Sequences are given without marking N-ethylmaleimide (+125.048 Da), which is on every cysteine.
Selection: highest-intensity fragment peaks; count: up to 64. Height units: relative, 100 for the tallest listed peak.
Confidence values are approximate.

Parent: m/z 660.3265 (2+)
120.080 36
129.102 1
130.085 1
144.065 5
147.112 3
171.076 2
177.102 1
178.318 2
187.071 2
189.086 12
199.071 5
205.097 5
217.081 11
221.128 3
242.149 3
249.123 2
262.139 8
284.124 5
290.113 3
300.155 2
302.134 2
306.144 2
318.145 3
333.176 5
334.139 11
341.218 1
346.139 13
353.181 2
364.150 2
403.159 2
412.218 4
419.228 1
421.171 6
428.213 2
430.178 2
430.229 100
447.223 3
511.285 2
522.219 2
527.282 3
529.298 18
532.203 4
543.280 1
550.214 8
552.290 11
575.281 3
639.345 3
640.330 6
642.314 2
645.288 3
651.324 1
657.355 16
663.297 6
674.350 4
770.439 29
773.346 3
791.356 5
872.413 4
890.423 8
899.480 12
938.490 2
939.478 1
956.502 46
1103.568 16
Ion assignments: immonium F 120.080 | y1-H2O 129.102 | y1-NH3 130.085 | y1 147.112 | int FG-CO 177.102 | int GE 187.071 | a2 189.086 | b2-H2O 199.071 | int FG 205.097 | b2 217.081 | int TF-CO 221.128 | int LQ 242.149 | int TF 249.123 | y2 262.139 | int PAD 284.124 | int GEL 300.155 | int TFG 306.144 | y3 333.176 | int FGE 334.139 | int LQV 341.218 | b3-H2O 346.139 | b3 364.150 | b4-H2O 403.159 | y4-H2O 412.218 | b4 421.171 | int GELQ 428.213 | y4 430.229 | int FGEL 447.223 | y5-H2O 511.285 | a5 522.219 | y5 529.298 | b5-H2O 532.203 | y10-H2O(2+) 543.280 | b5 550.214 | y10(2+) 552.290 | y6-H2O 639.345 | y6-NH3 640.330 | b6-H2O 645.288 | parent-H2O(2+) 651.324 | y6 657.355 | b6 663.297 | y7 770.439 | b7-H2O 773.346 | b7 791.356 | b8-H2O 872.413 | b8 890.423 | y8 899.480 | y9-H2O 938.490 | y9-NH3 939.478 | y9 956.502 | y10 1103.568
Peptide: DTFGELQVPADK - 0.99
Theoretical neutral mass: 1318.6405 Da
Precursor mass error: -1.6 ppm
Share of listed intensity explained: 94%
Observed mass: 1318.638 Da
Order not fixed by the main ion series: D1-T2

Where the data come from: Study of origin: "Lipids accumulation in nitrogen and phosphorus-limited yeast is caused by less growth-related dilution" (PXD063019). Organisms in this study: Yarrowia lipolytica and Rhodotorula toruloides. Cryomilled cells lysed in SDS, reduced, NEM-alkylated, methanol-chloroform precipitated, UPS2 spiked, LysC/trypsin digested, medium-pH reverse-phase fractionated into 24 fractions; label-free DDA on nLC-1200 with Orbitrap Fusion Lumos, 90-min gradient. Experimental condition: strain: IFO0880; material: cells; method: label-free data-dependent acquisition, Orbitrap Fusion Lumos. Protease used: trypsin. Fragmentation was carried out by HCD.